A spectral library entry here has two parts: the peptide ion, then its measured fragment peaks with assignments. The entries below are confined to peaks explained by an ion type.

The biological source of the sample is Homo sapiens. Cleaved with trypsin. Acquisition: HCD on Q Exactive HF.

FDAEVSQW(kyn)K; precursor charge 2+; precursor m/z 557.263
- mz=147.112, I=36, annotation=y_1
- mz=159.091, I=15, annotation=immonium W
- mz=235.107, I=73, annotation=a_2
- mz=263.102, I=100, annotation=b_2
- mz=300.155, I=12, annotation=int(AEV)
- mz=316.114, I=20, annotation=int(DAE)
- mz=320.161, I=28, annotation=y_2-NH3
- mz=334.138, I=26, annotation=b_3
- mz=337.189, I=32, annotation=y_2
- mz=448.218, I=18, annotation=y_3-NH3
- mz=463.181, I=8, annotation=b_4
- mz=535.258, I=6, annotation=y_4-NH3
- mz=552.279, I=63, annotation=y_4
- mz=651.346, I=38, annotation=y_5
- mz=780.376, I=20, annotation=y_6
- mz=851.424, I=42, annotation=y_7
- mz=966.447, I=19, annotation=y_8
Confidence: probable